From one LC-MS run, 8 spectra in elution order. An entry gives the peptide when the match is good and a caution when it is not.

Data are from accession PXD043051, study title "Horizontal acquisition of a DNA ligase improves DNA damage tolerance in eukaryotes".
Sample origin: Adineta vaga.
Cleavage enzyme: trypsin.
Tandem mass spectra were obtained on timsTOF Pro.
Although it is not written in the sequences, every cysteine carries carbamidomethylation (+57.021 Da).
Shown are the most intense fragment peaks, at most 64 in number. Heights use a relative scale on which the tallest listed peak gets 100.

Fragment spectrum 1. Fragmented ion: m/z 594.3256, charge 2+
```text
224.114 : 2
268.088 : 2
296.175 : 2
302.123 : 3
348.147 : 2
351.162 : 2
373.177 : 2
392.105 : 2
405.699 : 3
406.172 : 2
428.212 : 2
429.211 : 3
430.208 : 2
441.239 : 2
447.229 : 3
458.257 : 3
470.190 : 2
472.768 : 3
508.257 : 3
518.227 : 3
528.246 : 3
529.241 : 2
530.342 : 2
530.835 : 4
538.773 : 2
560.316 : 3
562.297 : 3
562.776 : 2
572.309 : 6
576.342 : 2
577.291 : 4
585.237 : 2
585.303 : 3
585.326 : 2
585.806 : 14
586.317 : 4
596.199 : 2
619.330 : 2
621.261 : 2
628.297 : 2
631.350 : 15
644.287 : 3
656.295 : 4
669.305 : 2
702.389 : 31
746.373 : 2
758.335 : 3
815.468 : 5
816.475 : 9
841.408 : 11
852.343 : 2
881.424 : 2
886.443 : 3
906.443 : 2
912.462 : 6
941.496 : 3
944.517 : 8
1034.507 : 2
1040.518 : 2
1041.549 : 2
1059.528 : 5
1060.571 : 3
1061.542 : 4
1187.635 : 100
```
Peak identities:
* 560.316 = y(4)
* 631.350 = y(5) +A
* 702.389 = y(6) +A
* 815.468 = y(7) +I
* 944.517 = y(8) +E
* 472.768 = y(8)++
* 1059.528 = y(9) +D
* 373.177 = b(3) +KDE
* 1041.549 = y(9)-H2O
* 585.326 = precursor-H2O++
* 585.806 = precursor-NH3++
* 1187.635 = precursor
Hits:
* KDEIAAEQKR (fairly confident)
PTMs: none | Precursor error: +5.1 ppm | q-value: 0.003

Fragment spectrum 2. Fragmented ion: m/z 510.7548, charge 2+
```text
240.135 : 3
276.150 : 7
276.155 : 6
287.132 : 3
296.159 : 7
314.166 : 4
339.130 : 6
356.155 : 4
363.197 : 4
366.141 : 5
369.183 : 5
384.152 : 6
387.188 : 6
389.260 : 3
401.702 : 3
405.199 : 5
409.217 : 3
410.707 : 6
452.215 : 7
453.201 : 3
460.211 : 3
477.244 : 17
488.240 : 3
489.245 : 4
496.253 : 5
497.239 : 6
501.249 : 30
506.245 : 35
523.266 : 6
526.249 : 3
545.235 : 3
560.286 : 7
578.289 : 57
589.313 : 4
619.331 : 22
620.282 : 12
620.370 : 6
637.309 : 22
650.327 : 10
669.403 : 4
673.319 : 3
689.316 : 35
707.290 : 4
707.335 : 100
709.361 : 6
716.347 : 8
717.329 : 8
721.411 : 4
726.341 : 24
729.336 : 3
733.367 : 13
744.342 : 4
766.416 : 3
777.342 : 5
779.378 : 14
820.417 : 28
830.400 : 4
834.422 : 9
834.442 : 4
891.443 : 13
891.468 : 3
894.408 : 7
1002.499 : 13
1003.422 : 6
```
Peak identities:
* 363.197 = y(3) +STR
* 477.244 = y(4) +N
* 578.289 = y(5) +T
* 707.335 = y(6) +E
* 820.417 = y(7) +I
* 410.707 = y(7)++
* 891.443 = y(8) +A
* 314.166 = b(3) +EAI
* 460.211 = y(4)-NH3
* 560.286 = y(5)-H2O
* 689.316 = y(6)-H2O
* 401.702 = y(7)-H2O++
* 296.159 = b(3)-H2O
* 526.249 = b(5)-H2O
Hits:
* EAIETNSTR (fairly confident)
PTMs: none | Precursor error: +6.6 ppm | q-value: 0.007
Looks chimeric with: QGTNITEEK, 2+, precursor 510.26. Ions: y(2) 276.155, b(3) 287.132, y(3) 405.199, y(4) 506.245, y(5) 619.331, y(6) 733.367, y(7) 834.422

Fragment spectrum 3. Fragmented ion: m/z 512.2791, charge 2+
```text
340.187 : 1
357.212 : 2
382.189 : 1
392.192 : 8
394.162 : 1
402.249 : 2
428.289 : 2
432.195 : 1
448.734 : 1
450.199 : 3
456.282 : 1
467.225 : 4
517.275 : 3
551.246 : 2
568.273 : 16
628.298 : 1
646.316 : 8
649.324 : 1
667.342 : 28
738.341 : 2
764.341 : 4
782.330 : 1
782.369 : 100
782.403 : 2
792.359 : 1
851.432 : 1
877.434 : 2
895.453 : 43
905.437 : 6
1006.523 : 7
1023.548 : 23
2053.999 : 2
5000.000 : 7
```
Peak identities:
* 467.225 = y(3) +YER
* 667.342 = y(5) +SI
* 782.369 = y(6) +D
* 895.453 = y(7) +L
* 357.212 = b(3) +KLD
* 450.199 = y(3)-NH3
* 877.434 = y(7)-H2O
* 340.187 = b(3)-NH3
* 1023.548 = precursor
Hits:
* KLDSIYER (leaning)

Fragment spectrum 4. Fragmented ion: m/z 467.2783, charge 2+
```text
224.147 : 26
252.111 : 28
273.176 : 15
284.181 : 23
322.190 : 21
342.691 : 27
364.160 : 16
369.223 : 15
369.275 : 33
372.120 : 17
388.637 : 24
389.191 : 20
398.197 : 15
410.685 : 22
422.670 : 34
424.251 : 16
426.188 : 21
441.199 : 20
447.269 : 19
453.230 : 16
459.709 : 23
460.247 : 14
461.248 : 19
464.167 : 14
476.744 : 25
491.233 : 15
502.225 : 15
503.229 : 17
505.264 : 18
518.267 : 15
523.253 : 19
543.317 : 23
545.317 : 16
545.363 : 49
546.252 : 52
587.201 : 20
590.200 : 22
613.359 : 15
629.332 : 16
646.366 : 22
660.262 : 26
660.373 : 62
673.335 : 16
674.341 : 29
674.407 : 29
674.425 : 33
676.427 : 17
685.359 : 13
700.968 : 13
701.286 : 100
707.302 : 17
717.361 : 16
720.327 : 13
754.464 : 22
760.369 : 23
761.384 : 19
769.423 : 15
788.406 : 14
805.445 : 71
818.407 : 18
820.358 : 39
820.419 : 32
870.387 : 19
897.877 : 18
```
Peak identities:
* 545.363 = y(5)
* 674.407 = y(6) +E
* 805.445 = y(7) +M
* 674.341 = b(6)
* 769.423 = b(7)-H2O
Hits:
* KMETALLK (leaning)

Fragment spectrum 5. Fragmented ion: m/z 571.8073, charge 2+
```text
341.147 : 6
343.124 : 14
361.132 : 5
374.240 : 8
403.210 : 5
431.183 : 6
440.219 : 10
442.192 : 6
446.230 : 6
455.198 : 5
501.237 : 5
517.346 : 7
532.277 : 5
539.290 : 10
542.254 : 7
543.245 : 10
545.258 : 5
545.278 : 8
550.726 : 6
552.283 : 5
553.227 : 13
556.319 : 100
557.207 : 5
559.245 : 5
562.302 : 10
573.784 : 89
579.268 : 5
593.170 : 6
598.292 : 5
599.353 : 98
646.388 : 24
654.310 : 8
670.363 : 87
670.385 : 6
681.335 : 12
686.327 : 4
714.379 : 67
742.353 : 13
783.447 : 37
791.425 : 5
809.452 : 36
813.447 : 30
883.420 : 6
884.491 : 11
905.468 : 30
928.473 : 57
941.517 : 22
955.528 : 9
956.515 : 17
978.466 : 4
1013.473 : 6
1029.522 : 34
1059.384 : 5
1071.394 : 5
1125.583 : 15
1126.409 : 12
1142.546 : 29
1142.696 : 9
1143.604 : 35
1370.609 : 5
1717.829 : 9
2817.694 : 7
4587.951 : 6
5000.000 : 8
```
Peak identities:
* 374.240 = y(3) +VQK
* 599.353 = y(5) +PQ
* 714.379 = y(6) +D
* 813.447 = y(7) +V
* 928.473 = y(8) +D
* 1029.522 = y(9) +T
* 341.147 = int. DPQ
Hits:
* LTDVDPQVQK (confident)
PTMs: none | Precursor error: +1.9 ppm | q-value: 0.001

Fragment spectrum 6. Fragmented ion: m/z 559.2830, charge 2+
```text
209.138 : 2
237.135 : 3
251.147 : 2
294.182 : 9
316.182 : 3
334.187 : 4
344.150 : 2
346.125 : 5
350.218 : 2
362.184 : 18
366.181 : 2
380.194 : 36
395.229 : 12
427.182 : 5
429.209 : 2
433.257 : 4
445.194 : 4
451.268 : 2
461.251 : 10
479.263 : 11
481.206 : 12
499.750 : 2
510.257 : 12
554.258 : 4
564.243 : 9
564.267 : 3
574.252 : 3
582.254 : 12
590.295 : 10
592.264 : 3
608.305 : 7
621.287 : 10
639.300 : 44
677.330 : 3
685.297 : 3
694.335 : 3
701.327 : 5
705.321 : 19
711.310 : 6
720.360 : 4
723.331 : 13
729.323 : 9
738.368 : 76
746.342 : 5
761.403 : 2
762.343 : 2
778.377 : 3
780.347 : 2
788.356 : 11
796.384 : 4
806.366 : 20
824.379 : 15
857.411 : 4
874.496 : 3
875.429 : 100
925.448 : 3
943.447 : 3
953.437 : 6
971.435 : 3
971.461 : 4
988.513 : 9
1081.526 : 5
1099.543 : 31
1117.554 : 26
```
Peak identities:
* 294.182 = y(2) +FK
* 738.368 = y(6)
* 875.429 = y(7) +H
* 380.194 = b(3) +IEH
* 824.379 = b(7)
* 720.360 = y(6)-H2O
* 857.411 = y(7)-H2O
* 429.209 = y(7)-H2O++
* 362.184 = b(3)-H2O
* 677.330 = b(6)-H2O
* 806.366 = b(7)-H2O
* 953.437 = b(8)-H2O
* 796.384 = a(7)
* 1117.554 = precursor
* 445.194 = int. SIDE
Hits:
* IEHSIDEFK (tentative)
* IEHSDIEFK (doubtful)
Two adjacent residues could be the other way round.

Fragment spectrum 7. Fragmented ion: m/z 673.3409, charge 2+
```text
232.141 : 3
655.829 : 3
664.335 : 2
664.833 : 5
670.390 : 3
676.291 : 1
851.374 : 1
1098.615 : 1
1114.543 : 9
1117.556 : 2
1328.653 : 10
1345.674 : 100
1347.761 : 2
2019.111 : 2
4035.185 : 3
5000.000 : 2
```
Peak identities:
* 232.141 = y(2) +GR
* 670.390 = y(6)
* 676.291 = b(5)
* 1114.543 = b(9)
* 664.335 = precursor-H2O++
* 664.833 = precursor-NH3++
* 1345.674 = precursor
Hits:
* QMMERPLLDGR (tentative)

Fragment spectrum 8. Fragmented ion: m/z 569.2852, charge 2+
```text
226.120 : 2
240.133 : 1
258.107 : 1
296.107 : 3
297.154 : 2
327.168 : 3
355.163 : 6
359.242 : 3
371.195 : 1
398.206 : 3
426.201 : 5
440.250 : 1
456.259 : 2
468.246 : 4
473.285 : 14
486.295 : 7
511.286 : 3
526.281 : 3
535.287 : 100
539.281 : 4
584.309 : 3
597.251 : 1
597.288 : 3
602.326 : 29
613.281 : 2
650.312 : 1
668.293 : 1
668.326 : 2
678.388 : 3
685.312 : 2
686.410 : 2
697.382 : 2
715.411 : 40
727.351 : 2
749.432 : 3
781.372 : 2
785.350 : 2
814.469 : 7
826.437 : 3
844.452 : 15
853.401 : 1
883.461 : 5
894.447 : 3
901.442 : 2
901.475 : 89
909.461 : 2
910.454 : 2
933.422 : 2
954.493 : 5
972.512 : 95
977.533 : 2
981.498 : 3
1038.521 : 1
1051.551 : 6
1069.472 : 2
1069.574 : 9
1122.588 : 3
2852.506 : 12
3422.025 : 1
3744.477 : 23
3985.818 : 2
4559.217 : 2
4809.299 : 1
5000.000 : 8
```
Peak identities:
* 486.295 = y(4)
* 686.410 = y(6) +SI
* 814.469 = y(8) +GA
* 977.533 = y(9) +Y
* 296.107 = a(2)
Hits:
* CYGASIPLEK (doubtful)
* CYGASIPIEK (doubtful)
The sequence fits with Ile and with Leu.